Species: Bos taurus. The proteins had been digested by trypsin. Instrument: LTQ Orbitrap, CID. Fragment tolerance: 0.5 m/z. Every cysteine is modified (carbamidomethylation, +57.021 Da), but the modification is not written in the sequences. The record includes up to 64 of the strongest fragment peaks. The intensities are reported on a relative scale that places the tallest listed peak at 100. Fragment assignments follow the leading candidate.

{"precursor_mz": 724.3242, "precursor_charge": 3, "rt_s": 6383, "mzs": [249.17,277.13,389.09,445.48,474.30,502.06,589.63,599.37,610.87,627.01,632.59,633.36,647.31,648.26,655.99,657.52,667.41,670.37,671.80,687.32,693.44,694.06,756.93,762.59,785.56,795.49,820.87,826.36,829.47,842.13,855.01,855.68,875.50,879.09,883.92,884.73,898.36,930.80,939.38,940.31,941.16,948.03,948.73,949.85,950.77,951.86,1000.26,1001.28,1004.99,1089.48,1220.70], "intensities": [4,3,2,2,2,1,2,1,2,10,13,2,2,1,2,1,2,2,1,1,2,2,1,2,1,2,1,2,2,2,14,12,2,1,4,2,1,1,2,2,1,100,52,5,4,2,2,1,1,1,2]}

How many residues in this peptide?
Residue count: 17.

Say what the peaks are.
948.03 y15++ | 855.01 y14++ | 632.59 b11-H2O++ or y15+++ | 249.17 a2+ | 277.13 b2+ | 826.36 y13++

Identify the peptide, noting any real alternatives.
* YIWGQNVMSSDKYCYEK 99%

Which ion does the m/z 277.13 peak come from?
The peak at m/z 277.13 belongs to b2+, i.e. the first 2 residues (YI), charge 1+.

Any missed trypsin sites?
After K12; 1 in total.